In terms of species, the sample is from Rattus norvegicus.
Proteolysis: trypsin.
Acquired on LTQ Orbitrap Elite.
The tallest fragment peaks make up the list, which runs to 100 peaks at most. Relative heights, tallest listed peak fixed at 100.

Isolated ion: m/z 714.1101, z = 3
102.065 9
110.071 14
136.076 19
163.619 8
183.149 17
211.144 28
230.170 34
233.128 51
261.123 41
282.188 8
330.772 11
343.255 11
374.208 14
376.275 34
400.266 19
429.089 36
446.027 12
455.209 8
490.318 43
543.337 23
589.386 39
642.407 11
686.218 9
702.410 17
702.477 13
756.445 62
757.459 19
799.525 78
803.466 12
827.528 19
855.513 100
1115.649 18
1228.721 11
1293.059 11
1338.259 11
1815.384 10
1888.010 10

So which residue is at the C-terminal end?
Lysine (K)

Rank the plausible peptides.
{"[TMT6plex]-IAEVGGVPYLLPLVNK[TMT6plex]": "99%"}

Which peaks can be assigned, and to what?
136.076 (immonium Y), 183.149 (LP-CO internal), 211.144 (LP internal), 230.170 (cleaved tag), 233.128 (PY-CO internal), 261.123 (PY internal), 343.255 (b1), 374.208 (PYL internal), 376.275 (y1), 400.266 (y5++), 490.318 (y2), 543.337 (b3), 589.386 (y3), 642.407 (b4), 702.477 (y4), 756.445 (b6), 799.525 (y5), 855.513 (b7), 1115.649 (b9), 1228.721 (b10)

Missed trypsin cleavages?
None.